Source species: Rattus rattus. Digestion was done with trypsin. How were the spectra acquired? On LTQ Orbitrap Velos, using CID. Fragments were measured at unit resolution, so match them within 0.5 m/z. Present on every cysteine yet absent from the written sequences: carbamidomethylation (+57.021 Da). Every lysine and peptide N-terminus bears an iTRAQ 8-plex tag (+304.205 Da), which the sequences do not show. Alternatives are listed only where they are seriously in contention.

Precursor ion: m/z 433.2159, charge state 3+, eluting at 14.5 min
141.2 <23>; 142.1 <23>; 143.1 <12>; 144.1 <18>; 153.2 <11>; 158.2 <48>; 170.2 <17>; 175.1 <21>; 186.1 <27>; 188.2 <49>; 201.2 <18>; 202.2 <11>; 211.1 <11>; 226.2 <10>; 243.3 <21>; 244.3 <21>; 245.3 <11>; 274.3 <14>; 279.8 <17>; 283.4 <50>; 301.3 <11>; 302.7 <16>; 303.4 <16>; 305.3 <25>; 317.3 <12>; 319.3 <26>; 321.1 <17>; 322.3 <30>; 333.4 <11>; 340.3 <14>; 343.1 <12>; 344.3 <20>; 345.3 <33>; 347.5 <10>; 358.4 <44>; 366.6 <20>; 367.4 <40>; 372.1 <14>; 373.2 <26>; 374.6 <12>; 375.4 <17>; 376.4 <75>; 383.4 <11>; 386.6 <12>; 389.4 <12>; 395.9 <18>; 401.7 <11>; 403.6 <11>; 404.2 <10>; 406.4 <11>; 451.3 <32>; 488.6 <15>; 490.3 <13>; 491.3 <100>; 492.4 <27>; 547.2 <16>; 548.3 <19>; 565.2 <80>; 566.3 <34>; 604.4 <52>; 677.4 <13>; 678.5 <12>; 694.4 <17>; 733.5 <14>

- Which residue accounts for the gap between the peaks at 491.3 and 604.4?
  The spacing comes out at 113.1. That corresponds to leucine or isoleucine (L/I), residue mass 113.1.

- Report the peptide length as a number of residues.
  8 residues in total.

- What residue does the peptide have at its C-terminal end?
  Arginine, symbol R.

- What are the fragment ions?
  175.1 (y(1)); 322.3 (y(2)); 451.3 (y(3)); 565.2 (y(4)); 283.4 (y(4)²⁺); 694.4 (y(5)); 404.2 (y(6)²⁺); 376.4 (b(1)); 491.3 (b(2)); 604.4 (b(3)); 367.4 (b(4)²⁺); 158.2 (y(1)-NH3); 358.4 (b(4)-H2O²⁺); 492.4 (b(2)+i); 566.3 (y(4)+i)

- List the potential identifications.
  1. ADLENEM(ox)R 0.99

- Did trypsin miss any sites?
  None.